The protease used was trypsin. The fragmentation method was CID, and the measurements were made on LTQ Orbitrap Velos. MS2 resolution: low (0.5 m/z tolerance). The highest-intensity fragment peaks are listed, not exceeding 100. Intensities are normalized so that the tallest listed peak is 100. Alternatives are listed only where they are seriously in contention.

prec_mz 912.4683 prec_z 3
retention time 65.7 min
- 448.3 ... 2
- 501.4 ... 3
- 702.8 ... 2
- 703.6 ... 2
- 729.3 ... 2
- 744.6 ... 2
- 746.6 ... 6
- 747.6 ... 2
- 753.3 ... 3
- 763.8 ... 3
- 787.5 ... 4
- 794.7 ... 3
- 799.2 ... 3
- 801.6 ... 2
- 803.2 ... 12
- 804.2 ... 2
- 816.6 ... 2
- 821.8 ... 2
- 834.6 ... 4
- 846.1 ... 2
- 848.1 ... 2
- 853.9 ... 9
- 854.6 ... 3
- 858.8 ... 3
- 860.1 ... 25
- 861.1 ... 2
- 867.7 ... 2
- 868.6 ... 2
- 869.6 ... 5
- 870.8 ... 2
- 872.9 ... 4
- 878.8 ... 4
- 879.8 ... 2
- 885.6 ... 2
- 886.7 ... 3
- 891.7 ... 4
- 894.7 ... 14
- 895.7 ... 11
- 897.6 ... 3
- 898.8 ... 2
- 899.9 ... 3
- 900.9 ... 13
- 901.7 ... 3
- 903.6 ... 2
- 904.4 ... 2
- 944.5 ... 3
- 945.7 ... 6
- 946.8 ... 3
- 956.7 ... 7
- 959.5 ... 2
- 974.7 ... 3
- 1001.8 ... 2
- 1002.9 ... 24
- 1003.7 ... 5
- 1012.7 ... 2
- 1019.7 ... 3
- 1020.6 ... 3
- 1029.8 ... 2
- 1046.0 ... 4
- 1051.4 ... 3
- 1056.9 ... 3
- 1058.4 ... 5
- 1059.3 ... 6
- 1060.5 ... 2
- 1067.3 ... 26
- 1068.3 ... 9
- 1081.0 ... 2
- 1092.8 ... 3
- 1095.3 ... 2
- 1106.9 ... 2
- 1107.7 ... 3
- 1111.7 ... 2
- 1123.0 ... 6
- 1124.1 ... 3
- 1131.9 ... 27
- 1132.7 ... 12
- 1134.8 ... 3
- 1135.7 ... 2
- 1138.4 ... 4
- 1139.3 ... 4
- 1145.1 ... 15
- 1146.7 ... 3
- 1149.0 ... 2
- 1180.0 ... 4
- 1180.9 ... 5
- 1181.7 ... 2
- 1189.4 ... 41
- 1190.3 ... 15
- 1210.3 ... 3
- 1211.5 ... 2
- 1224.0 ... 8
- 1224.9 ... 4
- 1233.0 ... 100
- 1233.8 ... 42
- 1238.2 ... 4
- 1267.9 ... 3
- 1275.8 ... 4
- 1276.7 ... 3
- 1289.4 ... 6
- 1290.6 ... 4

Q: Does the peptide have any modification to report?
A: No, nothing to report.

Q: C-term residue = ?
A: That is lysine (K).

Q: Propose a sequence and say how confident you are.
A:
* TGLSDEENTAILSGLSKDEEVVITSK - 99%

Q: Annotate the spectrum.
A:
* 448.3 = y4
* 803.2 = y15++
* 853.9 = y24-H2O+++
* 1002.9 = y19++
* 1067.3 = y20++
* 1131.9 = y21++
* 1189.4 = y22++
* 1224.0 = y23-H2O++ or y23-NH3++
* 1233.0 = y23++

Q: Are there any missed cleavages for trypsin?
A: It contains 1, located after K17.